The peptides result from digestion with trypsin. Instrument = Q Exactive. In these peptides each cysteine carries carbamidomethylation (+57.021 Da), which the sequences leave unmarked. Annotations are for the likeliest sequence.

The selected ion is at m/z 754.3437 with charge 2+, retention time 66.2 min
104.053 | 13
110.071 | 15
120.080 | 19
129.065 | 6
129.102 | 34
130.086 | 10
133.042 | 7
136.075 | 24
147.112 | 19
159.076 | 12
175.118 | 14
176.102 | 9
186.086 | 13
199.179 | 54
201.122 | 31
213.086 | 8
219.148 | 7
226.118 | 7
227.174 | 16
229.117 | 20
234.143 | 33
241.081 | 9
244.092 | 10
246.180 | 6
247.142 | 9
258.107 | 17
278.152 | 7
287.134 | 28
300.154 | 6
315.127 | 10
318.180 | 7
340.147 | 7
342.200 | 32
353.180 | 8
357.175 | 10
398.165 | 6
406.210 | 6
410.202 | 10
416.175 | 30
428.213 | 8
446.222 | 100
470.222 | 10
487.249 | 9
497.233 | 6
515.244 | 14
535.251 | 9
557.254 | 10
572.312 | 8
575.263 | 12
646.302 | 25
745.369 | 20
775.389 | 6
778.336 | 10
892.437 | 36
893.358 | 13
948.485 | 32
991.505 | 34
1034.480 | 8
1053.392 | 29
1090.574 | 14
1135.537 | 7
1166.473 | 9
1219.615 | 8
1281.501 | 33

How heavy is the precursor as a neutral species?
1506.673 Da; that is (m/z − 1.00728) times 2.

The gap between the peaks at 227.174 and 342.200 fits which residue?
The separation is 115.026, consistent with aspartate (D) at residue mass 115.027.

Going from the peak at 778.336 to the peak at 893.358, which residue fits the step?
Observed 115.022, residue mass 115.027, matched to aspartate (D).

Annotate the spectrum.
y(1) +K 147.112 | y(2) +M 278.152 | y(3) +Q 406.210 | y(4) +E 535.251 | y(6) +NE 778.336 | y(7) +D 893.358 | y(8) +C 1053.392 | y(9) +L 1166.473 | y(10) +D 1281.501 | b(2) +II 227.174 | b(3) +D 342.200 | y(1)-H2O 129.102 | y(1)-NH3 130.086 | a(2) 199.179 | immonium M 104.053 | immonium C(cam) 133.042

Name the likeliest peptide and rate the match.
IIDLCDNEEQMK
Chance of being right: 99%
Alternatives: none
Likely co-fragmented peptide: TGQEVVFVAEPDSK, charge 2, m/z 753.38; its peaks: b(2) 159.076 | y(2) 234.143 | b(3) 287.134 | b(4) 416.175 | y(4) 446.222 | b(5) 515.244 | y(5) 575.263 | y(6) 646.302 | y(7) 745.369 | y(8) 892.437 | y(9) 991.505 | y(10) 1090.574 | y(11) 1219.615